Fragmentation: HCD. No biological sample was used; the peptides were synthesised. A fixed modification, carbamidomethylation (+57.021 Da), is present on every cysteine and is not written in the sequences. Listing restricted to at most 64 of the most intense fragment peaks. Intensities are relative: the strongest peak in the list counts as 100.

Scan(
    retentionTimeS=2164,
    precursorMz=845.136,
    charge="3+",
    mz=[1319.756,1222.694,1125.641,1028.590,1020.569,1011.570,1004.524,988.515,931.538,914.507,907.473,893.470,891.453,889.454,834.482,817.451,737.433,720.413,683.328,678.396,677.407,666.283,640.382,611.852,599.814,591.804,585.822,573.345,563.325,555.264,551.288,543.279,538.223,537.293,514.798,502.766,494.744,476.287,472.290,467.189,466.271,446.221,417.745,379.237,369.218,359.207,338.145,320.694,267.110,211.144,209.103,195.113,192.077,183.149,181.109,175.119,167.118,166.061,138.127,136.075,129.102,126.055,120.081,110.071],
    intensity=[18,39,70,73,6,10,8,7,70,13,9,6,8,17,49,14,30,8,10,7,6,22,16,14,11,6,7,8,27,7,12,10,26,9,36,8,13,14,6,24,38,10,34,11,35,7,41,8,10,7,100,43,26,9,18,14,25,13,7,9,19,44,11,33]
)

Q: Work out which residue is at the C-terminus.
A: It is arginine (R).

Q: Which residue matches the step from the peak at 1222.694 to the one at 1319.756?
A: That is a gap of 97.062, so it matches proline (P) (residue mass 97.053).

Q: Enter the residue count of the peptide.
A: It has 24 residues.

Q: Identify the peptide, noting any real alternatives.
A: {"AHEEAQKLLPPPPPPPPPPALPSR": "99%"}

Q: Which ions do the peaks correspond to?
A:
110.07: imm H
167.12: int(PP-28)
175.12: y1
181.11: a2
183.15: int(LP-28)
195.11: int(PP)
209.10: b2
211.14: int(LP)
267.11: int(HE)
320.69: y6^2
338.15: b3
359.21: y3
369.22: y7^2
379.24: int(PPAL)
417.75: y8^2
466.27: y9^2
467.19: b4
472.29: y4
476.29: int(PPPAL)
514.80: y10^2
538.22: b5
563.33: y11^2
611.85: y12^2
640.38: y6
666.28: b6
720.41: y7-17
737.43: y7
817.45: y8-17
834.48: y8
889.45: b8-18
907.47: b8
914.51: y9-17
931.54: y9
1011.57: y10-17
1028.59: y10
1125.64: y11
1222.69: y12
1319.76: y13

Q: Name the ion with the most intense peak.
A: The signal at m/z 209.103 is annotated b2: the first 2 residues (AH), charge 1+.